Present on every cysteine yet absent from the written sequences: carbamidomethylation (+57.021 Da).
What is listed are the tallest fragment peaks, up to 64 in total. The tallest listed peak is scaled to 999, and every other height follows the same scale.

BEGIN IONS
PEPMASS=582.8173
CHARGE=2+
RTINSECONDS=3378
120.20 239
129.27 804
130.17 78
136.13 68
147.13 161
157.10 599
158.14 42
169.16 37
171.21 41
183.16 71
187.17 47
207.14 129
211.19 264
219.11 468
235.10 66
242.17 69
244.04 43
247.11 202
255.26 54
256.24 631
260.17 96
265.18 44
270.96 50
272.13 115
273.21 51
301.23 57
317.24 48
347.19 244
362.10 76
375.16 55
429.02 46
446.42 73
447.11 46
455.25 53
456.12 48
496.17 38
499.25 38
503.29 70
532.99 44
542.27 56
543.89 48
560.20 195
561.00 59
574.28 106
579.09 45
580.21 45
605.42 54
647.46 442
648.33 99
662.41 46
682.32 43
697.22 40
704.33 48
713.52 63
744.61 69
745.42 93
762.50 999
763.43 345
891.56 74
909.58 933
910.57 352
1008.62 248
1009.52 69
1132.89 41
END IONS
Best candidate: GVVFDSGGVSIK 0.99
Modifications: none
Precursor mass error: +1.2 ppm
Intensity explained: 71%
Cleavages seen: 10 of 11
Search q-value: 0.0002
Organism: Methylorubrum extorquens
Measured neutral mass: 1163.620 Da
Order not shown by the fragments: G1-V2
Marked peaks: 147.13 = y1 +K; 260.17 = y2 +I; 347.19 = y3 +S; 446.42 = y4 +V; 503.29 = y5 +G; 560.20 = y6 +G; 647.46 = y7 +S; 762.50 = y8 +D; 909.58 = y9 +F; 455.25 = y9++; 1008.62 = y10 +V; 157.10 = b2 +GV; 256.24 = b3 +V; 605.42 = b6 +FDS; 662.41 = b7 +G; 242.17 = y2-H2O; 542.27 = y6-H2O; 745.42 = y8-NH3; 891.56 = y9-H2O; 129.27 = a2; 375.16 = a4; 120.20 = Imm-F; 648.33 = y7 M+1; 763.43 = y8 M+1; 910.57 = y9 M+1; 1009.52 = y10 M+1

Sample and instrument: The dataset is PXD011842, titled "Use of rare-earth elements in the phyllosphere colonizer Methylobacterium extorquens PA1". Source species: Methylorubrum extorquens PA1. The sample: strain: PA1; material: bacterial cells. Digest: trypsin. MS2 spectra: HCD, acquired on Orbitrap Fusion. Fragment m/z values are accurate only to about 0.5.